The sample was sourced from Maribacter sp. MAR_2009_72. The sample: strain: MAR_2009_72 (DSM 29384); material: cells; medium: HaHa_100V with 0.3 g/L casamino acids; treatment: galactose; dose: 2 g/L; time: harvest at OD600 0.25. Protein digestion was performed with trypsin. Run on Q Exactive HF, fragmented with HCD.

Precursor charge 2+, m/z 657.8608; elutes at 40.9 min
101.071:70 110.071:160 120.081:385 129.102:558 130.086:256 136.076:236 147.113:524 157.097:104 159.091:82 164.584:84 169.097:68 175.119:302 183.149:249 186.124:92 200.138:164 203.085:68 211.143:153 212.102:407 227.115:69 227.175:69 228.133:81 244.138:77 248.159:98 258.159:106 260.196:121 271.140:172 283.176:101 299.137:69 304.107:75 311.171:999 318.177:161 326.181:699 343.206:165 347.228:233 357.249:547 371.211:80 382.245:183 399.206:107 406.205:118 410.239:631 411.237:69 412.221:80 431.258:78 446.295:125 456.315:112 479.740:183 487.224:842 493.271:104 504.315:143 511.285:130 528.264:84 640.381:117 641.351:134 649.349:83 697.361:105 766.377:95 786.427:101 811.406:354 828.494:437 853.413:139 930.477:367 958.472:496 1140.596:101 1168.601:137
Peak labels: 147.113 y1+, 260.196 y2+, 357.249 y3+, 504.315 y4+, 828.494 y7+, 244.138 b2+, 487.224 b4+, 697.361 b6+, 811.406 b7+, 406.205 b7++, 958.472 b8+, 479.740 b8++, 528.264 b9++, 1168.601 b10+, 129.102 y1-H2O+, 130.086 y1-NH3+, 227.115 b2-NH3+, 930.477 a8+, 649.349 precursor-NH3++, 101.071 immonium Q, 120.081 immonium F
Ranking:
1. SRQDPLNFPIK | secure, 99%
Calculated mass: 1313.7092 Da | Precursor error: -1.6 ppm | Intensity explained: 44% | Neutral mass: 1313.707 Da | Order not fixed by the main ion series: S1-R2, Q3-D4, P5-L6